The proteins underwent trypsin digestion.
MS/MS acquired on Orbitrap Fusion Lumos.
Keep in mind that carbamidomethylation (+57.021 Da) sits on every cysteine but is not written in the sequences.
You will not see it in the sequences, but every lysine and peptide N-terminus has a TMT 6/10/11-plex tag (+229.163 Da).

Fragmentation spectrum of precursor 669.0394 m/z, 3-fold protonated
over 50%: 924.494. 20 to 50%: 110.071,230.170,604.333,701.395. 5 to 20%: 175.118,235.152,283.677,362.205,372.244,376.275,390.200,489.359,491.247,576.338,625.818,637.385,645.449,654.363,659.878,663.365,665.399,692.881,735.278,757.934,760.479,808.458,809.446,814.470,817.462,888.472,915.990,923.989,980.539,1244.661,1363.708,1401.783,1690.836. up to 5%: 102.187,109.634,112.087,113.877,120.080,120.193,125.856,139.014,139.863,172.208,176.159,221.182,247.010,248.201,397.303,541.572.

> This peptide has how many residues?
Residue count: 13.

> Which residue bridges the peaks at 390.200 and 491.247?
Spacing 101.047 -> threonine (T), residue mass 101.048.

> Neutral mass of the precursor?
The value is 2004.096 Da, the product of (m/z − 1.00728) and 3.

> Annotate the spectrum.
175.12  y(1)
1401.78  y(10)
757.93  y(11)^2+
808.46  y(12)^2+
390.20  b(1)
491.25  b(2)
604.33  b(3)
814.47  b(5)
665.40  b(8)^2+
809.45  b(10)^2+
915.99  b(12)^2+
692.88  y(10)-NH3^2+
362.21  a(1)
576.34  a(3)
663.37  p-NH3^3+
112.09  immonium R-NH3
230.17  cleaved tag

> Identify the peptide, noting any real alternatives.
CTLPLTGKQCVNR - confident, 99%

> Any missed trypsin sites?
Uncut after K8; total 1.

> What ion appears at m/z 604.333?
What appears at m/z 604.333 is b(3), namely the first 3 residues (CTL), charge 1+.

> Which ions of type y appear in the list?
y1, y10, y11 and y12.